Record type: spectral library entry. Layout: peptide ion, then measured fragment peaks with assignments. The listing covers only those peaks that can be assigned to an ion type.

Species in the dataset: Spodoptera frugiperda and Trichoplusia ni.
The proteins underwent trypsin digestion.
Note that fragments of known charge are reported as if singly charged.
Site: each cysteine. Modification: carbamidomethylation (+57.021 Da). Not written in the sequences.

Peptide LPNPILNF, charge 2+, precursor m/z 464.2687
535.325 100.0 [b5] | 507.330 91.6 [a5] | 120.081 78.0 [immonium F] | 422.241 66.4 [b4]
166.086 62.8 [y1] | 325.187 40.1 [b3] | 212.104 35.7 [PN internal] | 405.212 21.9 [b4-NH3]
263.103 19.9 [y2-NH3] | 648.411 19.7 [b6] | 394.247 19.0 [a4] | 518.299 18.9 [b5-NH3]
183.150 16.2 [a2] | 211.144 15.7 [b2] | 280.131 15.2 [y2] | 324.228 14.1 [PIL internal]
620.416 13.0 [a6] | 309.155 11.1 [PNP internal] | 228.134 8.7 [LN internal] | 762.448 7.2 [b7]
307.177 6.8 [b3-H2O] | 308.161 6.2 [b3-NH3] | 376.188 5.7 [y3-NH3]
Probability correct: 0.99

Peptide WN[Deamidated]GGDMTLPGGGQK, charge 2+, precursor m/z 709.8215
543.289 100.0 [y6] | 159.092 31.9 [immonium W] | 1232.564 18.3 [y13] | 656.374 15.2 [y7]
1117.536 15.0 [y12] | 285.088 13.6 [b2-NH3] | 757.424 13.4 [y8] | 888.458 9.2 [y9]
514.159 7.7 [b5-NH3] | 739.414 6.4 [y8-H2O] | 446.237 5.6 [y5] | 302.114 5.4 [b2]
397.185 4.5 [PGGGQ internal] | 389.214 3.0 [y4] | 342.108 2.3 [b3-NH3] | 526.267 2.3 [y6-NH3]
531.186 2.2 [b5] | 129.102 2.0 [y1-H2O] | 399.129 1.8 [b4-NH3]
Probability correct: 0.99

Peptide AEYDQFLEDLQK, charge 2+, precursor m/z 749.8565
136.076 100.0 [immonium Y] | 892.481 84.6 [y7] | 745.410 78.6 [y6] | 201.087 65.2 [b2]
173.092 58.8 [a2] | 632.324 55.7 [y5] | 1135.562 52.0 [y9] | 1003.508 40.7 [y8-NH3]
503.286 30.5 [y4] | 407.155 30.2 [YDQ internal] | 244.092 29.1 [DQ internal] | 279.096 22.6 [YD internal]
358.161 21.7 [LED internal] | 388.258 21.1 [y3] | 1020.532 20.3 [y8] | 275.173 19.7 [y2]
1298.623 17.5 [y10] | 258.145 16.9 [y2-NH3] | 147.113 15.5 [y1] | 391.161 13.1 [DQF internal]
129.102 12.1 [y1-H2O] | 257.161 7.0 [y2-H2O] | 479.178 6.9 [b4] | 242.149 6.7 [LQ internal]
120.081 5.5 [immonium F] | 364.153 5.2 [b3] | 614.318 5.2 [y5-H2O] | 261.160 5.0 [FL internal]
357.177 4.8 [DLQ internal] | 130.087 4.8 [y1-NH3]
Probability correct: 0.99

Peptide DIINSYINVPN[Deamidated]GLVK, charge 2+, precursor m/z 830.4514
628.368 100.0 [y6] | 229.118 26.9 [b2] | 201.124 26.3 [a2] | 841.479 23.2 [y8]
954.565 23.2 [y9] | 1318.696 14.5 [y12] | 416.286 13.4 [y4] | 1117.627 11.3 [y10]
531.312 10.6 [y5] | 482.261 10.6 [PN[Deamidated]GLV internal] | 342.204 7.2 [b3] | 228.134 7.0 [IN internal]
383.195 6.8 [PN[Deamidated]GL internal] | 543.278 5.9 [b5] | 1204.657 3.2 [y11] | 136.076 3.1 [immonium Y]
727.439 3.1 [y7] | 365.144 3.0 [NSY internal] | 315.166 2.9 [INS internal] | 824.458 2.4 [y8-NH3]
297.157 2.4 [INS-H2O internal] | 525.266 2.3 [b5-H2O] | 391.198 2.3 [YIN internal] | 147.113 2.2 [y1]
202.082 2.2 [NS internal] | 688.331 2.0 [b6-H2O] | 277.154 1.6 [YI internal]
Probability correct: 0.99